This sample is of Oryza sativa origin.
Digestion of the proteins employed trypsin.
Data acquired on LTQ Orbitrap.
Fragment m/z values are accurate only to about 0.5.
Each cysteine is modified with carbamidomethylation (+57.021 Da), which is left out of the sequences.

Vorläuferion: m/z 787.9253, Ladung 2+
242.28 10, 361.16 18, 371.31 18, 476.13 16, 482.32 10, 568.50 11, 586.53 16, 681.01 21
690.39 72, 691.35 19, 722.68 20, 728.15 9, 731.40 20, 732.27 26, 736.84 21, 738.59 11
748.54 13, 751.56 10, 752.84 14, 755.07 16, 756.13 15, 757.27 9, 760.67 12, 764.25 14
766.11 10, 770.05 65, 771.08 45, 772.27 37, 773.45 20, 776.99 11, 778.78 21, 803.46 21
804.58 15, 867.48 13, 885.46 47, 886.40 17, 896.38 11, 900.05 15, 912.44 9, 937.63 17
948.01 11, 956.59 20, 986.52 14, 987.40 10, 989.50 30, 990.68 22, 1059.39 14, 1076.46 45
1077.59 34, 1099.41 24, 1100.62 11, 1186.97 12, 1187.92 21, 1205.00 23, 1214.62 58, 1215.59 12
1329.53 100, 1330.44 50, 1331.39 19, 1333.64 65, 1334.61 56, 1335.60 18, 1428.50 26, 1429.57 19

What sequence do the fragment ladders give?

Precursor m/z = 787.9253, charge = 2+, neutral mass = 1573.836 Da.

Starting from water plus a proton (19.018), the y series reads from the C-terminus:
y? 361.16: +342.14 = perhaps R + W (order unknown)
y? 476.13: +114.97 = D
y? 690.39: +214.26 = perhaps D + V, or L/I + T (order unknown)
y? 803.46: +113.07 = L/I
y? 989.50: +186.04 = W
y? 1076.46: +86.96 = S
y? 1333.64: +257.18 = perhaps A + W, or C(+57.02) + P, or E + K/Q, or R + T (order unknown)
Whole peptide (MH+) minus the last y ion: 241.20 = perhaps K/Q + L/I (order unknown)

b-ion series, N-terminus onward, starting at 1.007 (a proton):
b2 242.28: +241.27 = perhaps K/Q + L/I (order unknown)
b3 371.31: +129.03 = E
b5 586.53: +215.22 = perhaps K/Q + S, or N + T (order unknown)
b7 885.46: +298.93 = perhaps L/I + W (order unknown)
b8 986.52: +101.06 = T
b9 1099.41: +112.89 = L/I
b10 1214.62: +115.21 = D
b11 1329.53: +114.91 = D
Mass difference, last b ion to MH+ minus H2O: 227.30 = perhaps A + R, or K/Q + V, or L/I + N (order unknown)

Given the precursor mass, the b ion at 371.31 and the y ion at 1076.46 break bonds that are 128.08 apart: K/Q

Result: [gap 241.27]E(K/Q)SWLTLDD[gap 227.30], incomplete where a mass is shown. Each L may be isoleucine.

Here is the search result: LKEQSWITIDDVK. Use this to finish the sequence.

- LK: calculated 241.179, observed 241.27
- VK: calculated 227.163, observed 227.30
Its calculated mass is 1573.835 Da, and the precursor gives 1573.836.

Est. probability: 0.99
Ion assignments: 1329.53: b11, 690.39: y6, 1333.64: y11, 1214.62: b10, 1334.61: y11+i, 1330.44: b11+i, 885.46: b7, 1076.46: y9, 1077.59: y9+i, 989.50: y8, 1099.41: b9, 990.68: y8+i, 778.78: prec-H2O(2+), 803.46: y7, 731.40: y12(2+), 691.35: y6+i, 371.31: b3, 361.16: y3, 886.40: b7+i, 476.13: y4, 586.53: b5, 986.52: b8, 867.48: b7-H2O, 1215.59: b10+i, 242.28: b2, 987.40: b8+i, 482.32: b4-NH3